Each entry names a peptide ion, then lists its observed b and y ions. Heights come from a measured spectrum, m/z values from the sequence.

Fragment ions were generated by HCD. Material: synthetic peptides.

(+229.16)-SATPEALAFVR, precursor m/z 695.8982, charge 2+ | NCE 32
175.119 81 y1+
274.187 8 y2+
317.202 39 b1+
388.239 47 b2+
421.256 7 y3+
451.758 1 y8++
489.287 79 b3+
492.293 9 y4+
605.377 6 y5+
676.414 51 y6+
715.382 41 b5+
786.419 64 b6+
805.457 4 y7+
899.504 35 b7+
902.509 100 y8+
970.541 62 b8+
1003.557 38 y9+
1074.594 36 y10+
1117.609 39 b9+
1216.677 31 b10+

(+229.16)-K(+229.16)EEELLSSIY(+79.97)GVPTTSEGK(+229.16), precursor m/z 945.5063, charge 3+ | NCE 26
376.276 1 y1+
433.297 5 y2+
474.764 25 y7++
487.782 2 b4++
524.298 1 y8++
544.324 3 b5++
562.340 2 y3+
600.866 11 b6++
644.382 6 b7++
649.372 4 y4+
674.323 1 y10++
687.898 9 b8++
744.440 12 b9++
750.419 4 y5+
774.381 1 y12++
851.467 2 y6+
865.955 18 b10++
894.465 27 b11++
943.999 100 b12++
948.520 77 y7+
992.526 1 b13++
1087.640 2 b5+
1104.610 7 y9+
1200.724 2 b6+
1287.756 2 b7+
1347.640 6 y10+
1460.724 1 y11+
1547.756 1 y12+
1634.788 1 y13+
1886.992 2 b12+

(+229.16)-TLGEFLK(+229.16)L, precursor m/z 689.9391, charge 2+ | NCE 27
331.218 36 b1+
444.302 31 b2+
489.360 18 y2+
501.323 8 b3+
602.444 11 y3+
624.392 100 b7++
630.366 27 b4+
749.512 24 y4+
777.434 13 b5+
878.555 4 y5+
890.518 16 b6+
935.576 29 y6+
1048.660 27 y7+

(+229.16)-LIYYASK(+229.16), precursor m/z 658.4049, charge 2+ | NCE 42
343.254 100 b1+
376.276 22 y1+
456.338 46 b2+
463.308 26 y2+
534.345 22 y3+
619.402 23 b3+
697.408 15 y4+
782.465 9 b4+
853.502 4 b5+
860.472 12 y5+
973.556 5 y6+

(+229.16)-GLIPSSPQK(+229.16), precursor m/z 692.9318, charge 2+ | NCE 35
287.192 23 b1+
376.276 22 y1+
400.276 100 b2+
436.756 2 y6++
504.334 3 y2+
513.360 74 b3+
601.387 42 y3+
688.419 14 y4+
697.445 5 b5+
775.451 7 y5+
784.477 8 b6+
872.504 65 y6+
985.588 4 y7+
1009.588 1 b8+

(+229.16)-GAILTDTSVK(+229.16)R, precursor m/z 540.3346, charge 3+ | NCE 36
175.119 23 y1+
266.692 1 y2++
287.192 4 b1+
316.226 1 y3++
358.229 11 b2+
359.742 3 y4++
410.266 100 y5++
467.780 2 y6++
471.313 22 b3+
574.845 3 y8++
584.397 15 b4+
631.388 3 y9++
685.445 5 b5+
718.477 2 y4+
722.942 15 b10++
800.472 44 b6+
819.525 4 y5+
901.519 2 b7+
934.552 4 y6+
988.551 3 b8+
1035.600 6 y7+
1148.684 4 y8+

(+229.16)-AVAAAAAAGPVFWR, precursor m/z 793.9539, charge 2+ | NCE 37
175.119 41 y1+
301.207 100 b1+
361.198 10 y2+
400.276 66 b2+
471.313 57 b3+
508.267 8 y3+
542.350 48 b4+
607.335 1 y4+
613.387 46 b5+
684.424 45 b6+
704.388 8 y5+
755.461 38 b7+
761.409 17 y6+
826.498 28 b8+
832.446 15 y7+
883.520 43 b9+
903.484 19 y8+
974.521 25 y9+
1045.558 31 y10+
1079.641 7 b11+
1116.595 35 y11+
1187.632 53 y12+
1226.709 2 b12+
1286.700 35 y13+